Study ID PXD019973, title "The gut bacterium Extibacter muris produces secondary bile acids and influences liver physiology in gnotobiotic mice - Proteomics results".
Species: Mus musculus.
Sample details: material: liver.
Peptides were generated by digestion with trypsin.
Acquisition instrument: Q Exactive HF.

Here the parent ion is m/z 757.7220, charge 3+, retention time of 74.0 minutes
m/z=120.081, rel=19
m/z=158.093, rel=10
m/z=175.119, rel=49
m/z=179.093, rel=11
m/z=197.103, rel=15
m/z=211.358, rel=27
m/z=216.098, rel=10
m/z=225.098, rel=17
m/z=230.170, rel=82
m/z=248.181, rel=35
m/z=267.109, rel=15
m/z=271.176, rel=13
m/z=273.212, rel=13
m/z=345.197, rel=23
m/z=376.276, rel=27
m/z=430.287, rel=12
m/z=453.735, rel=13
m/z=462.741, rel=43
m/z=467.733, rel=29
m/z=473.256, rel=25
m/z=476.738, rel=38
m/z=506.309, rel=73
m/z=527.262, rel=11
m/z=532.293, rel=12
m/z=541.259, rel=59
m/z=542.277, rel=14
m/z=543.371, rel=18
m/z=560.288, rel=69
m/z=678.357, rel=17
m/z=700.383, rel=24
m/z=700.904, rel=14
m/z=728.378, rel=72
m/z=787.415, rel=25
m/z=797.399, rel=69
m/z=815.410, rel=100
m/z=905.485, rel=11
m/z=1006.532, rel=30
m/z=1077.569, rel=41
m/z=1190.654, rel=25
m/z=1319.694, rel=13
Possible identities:
1. (tmt)-DQSPASHEIATNLGDFALR: about even, 50%
2. (tmt)-DQSPASHEIATNLGDFAIR: about even, 50%
I/L variants: identical fragment masses.
Observed mass: 2270.144 Da
Fragment matches (first sequence):
- 120.081: imm(F)
- 158.093: y1-NH3
- 175.119: y1
- 197.103: int. SH-CO
- 216.098: int. QS
- 225.098: int. SH
- 230.170: intact tag
- 267.109: int. HE
- 271.176: y2-NH3
- 345.197: b1
- 467.733: b7-H2O++
- 473.256: b2
- 476.738: b7++
- 506.309: y4
- 532.293: a3
- 541.259: b8++
- 542.277: b3-H2O
- 560.288: b3
- 678.357: y6
- 700.383: a5
- 728.378: b5
- 787.415: a6
- 797.399: b13++
- 815.410: b6
- 905.485: y8
- 1006.532: y9
- 1077.569: y10
- 1190.654: y11
- 1319.694: y12